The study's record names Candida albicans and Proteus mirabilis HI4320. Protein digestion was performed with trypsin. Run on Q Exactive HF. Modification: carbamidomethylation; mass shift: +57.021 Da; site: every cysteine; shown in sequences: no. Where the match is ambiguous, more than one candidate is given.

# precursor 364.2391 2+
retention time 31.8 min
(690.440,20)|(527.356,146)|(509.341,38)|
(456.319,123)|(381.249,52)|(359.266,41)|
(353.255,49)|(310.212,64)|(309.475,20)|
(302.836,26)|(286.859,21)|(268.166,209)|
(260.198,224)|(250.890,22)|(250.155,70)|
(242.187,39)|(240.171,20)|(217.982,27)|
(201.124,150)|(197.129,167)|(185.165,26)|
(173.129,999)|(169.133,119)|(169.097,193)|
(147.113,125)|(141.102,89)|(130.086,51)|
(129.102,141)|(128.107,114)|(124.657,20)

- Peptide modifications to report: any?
  No modification to report.

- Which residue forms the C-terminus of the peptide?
  The residue is lysine (K).

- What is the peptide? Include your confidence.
  * SIAPVLK 0.90
* SLAPVLK 0.05

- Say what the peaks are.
  y1-H2O = 129.102, y1-NH3 = 130.086, int. AP-CO = 141.102, y1 = 147.113, int. AP = 169.097, int. PV-CO = 169.133, a2 = 173.129, int. PV = 197.129, b2 = 201.124, y2-H2O = 242.187, y2 = 260.198, int. APV = 268.166, int. PVL = 310.212, y3 = 359.266, int. IAPV = 381.249, y4 = 456.319, y5 = 527.356

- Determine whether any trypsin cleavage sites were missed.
  No missed sites.

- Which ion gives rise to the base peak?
  The ion a2 accounts for m/z 173.129: the first 2 residues (SI), charge 1+, minus CO.